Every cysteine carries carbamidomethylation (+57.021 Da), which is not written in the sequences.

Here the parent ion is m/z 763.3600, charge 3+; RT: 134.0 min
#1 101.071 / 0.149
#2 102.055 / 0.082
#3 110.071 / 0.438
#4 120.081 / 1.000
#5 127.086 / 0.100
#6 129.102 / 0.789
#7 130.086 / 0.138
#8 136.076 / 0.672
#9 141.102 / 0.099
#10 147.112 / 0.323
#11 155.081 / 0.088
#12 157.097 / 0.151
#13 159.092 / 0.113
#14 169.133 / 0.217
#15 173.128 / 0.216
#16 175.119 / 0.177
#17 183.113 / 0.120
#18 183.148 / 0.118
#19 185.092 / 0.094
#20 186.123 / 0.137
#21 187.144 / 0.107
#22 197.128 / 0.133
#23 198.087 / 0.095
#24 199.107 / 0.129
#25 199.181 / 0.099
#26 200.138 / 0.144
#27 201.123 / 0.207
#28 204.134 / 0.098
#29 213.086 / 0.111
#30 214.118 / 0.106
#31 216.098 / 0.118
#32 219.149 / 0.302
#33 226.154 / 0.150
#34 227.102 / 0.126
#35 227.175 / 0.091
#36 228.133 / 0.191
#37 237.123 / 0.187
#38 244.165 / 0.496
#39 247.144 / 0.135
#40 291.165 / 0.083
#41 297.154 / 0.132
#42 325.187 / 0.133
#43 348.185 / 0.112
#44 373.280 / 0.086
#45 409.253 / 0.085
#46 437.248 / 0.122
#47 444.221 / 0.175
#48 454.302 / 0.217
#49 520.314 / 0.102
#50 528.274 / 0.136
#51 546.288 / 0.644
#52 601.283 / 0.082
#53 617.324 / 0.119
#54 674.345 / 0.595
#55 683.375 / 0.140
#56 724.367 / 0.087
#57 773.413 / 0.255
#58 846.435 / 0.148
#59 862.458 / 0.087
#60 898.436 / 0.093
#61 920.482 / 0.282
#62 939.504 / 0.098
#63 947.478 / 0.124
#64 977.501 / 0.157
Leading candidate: VFNTVYNSDDNVFVGAPTGSGK
Probability correct: 90%
Other candidates: none close
Mods: none | Molecular formula: C101H150N26O35 | Calculated mass: 2287.0757 Da | Mass error: -7.7 ppm | Intensity explained: 60% | Protein's organism: Homo sapiens | Precursor neutral mass: 2287.058 Da
Peak assignments: 147.11: y1 +K, 204.13: y2 +G, 291.17: y3 +S, 348.19: y4 +G, 546.29: y6 +PT, 617.32: y7 +A, 674.35: y8 +G, 773.41: y9 +V, 920.48: y10 +F, 247.14: b2 +VF, 724.37: b6, 129.10: y1-H2O, 130.09: y1-NH3, 186.12: y2-H2O, 528.27: y6-H2O, 444.22: b4-H2O, 219.15: a2, 157.10: internal-VG, 173.13: internal-TV-CO, 183.11: internal-TV-H2O, 198.09: internal-NT-H2O, 199.11: internal-PT, 201.12: internal-TV, 214.12: internal-NV, 216.10: internal-NT, 228.13: internal-VGA, 325.19: internal-VGAP, 120.08: immonium F, 136.08: immonium Y

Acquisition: organism=Homo sapiens. The sample: material: peripheral blood mononuclear cells; treatment: inflammatory stimulation plus dexamethasone; extract: nuclear proteins; method: Q Exactive LC-MS/MS. Fragmentation by HCD.